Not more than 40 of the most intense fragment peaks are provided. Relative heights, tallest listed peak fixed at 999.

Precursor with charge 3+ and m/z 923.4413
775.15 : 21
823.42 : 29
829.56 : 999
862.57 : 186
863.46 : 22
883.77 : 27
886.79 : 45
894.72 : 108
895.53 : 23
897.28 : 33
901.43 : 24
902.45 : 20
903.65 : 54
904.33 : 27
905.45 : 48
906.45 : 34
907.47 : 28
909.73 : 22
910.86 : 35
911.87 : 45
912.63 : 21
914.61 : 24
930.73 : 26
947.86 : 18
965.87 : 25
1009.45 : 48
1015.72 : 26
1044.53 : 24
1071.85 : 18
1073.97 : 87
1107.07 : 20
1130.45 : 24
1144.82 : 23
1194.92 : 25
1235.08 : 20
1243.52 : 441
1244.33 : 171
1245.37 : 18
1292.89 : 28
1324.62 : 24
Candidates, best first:
1. LAVPEIESAAPDSMHATDATLEDTQR: 90%
Chemical formula: C115H186N32O45S
Precursor error: +1.8 ppm
Explained intensity: 29%
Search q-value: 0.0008
Protein: Uncharacterized protein (SELMODRAFT_446268, D8SPZ7)
Residues the ladder does not order: L1-V3, P4-I6, E7-A10, P11-A19, T20-R26
Labelled peaks: 862.57 = y7, 863.46 = y7 13C, 894.72 = y16++, 1073.97 = y20++, 1243.52 = y23++

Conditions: Sample source (organism): Selaginella moellendorffii. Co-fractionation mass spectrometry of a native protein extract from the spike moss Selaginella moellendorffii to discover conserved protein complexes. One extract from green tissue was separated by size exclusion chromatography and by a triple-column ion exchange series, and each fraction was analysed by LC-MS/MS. Sample conditions: run type: fraction series; material: green tissue; extract: native protein extract, size exclusion chromatography; fraction: SEC fraction 04. Digested with trypsin. MS/MS acquired on Orbitrap Fusion Lumos. The fragment scans are low resolution (about ±0.5 m/z).